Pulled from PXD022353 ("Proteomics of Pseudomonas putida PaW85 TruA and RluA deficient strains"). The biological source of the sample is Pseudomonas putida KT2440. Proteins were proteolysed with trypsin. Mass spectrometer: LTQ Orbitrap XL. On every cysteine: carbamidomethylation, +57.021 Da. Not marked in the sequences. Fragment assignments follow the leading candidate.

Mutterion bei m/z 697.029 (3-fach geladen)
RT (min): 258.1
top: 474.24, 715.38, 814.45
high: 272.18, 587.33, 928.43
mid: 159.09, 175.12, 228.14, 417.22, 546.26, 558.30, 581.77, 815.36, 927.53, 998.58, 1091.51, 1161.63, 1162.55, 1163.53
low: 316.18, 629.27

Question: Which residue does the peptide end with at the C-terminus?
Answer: Arginine (R)

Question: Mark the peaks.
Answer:
y4 474.24
y6 715.38
y7 814.45
y5 587.33
b8 928.43
a2 272.18
y8 927.53
b7 815.36
b10 1162.55
y3 417.22
y9 998.58
b9 1091.51
int(VQ) 228.14
y10 1161.63
y1 175.12
imm(W) 159.09

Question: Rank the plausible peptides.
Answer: WIDEEAAIYAIVQLGNQR - confident

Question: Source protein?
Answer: Long-chain acyl-CoA thioester hydrolase family protein (PP_4975, Q88D52), residues 28 to 45.